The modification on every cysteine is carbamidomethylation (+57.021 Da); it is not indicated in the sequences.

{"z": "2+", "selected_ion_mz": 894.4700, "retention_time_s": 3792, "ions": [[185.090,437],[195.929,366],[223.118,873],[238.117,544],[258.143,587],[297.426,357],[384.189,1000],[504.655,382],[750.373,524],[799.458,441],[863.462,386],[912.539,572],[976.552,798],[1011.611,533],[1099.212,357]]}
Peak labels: 750.37 [y6], 863.46 [y7 +L], 976.55 [y8 +L], 258.14 [y2-NH3], 384.19 [PSAQ internal]
Matches: {"SNPSAQQVLLNM(ox)TIQK": "60%", "anything else": "40%"}
Precursor neutral mass: 1786.925 Da

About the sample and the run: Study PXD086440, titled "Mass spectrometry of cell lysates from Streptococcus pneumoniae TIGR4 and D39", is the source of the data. Species in the dataset: Streptococcus pneumoniae TIGR4 and Streptococcus pneumoniae D39. Protein cleavage by trypsin. Run on Q Exactive HF.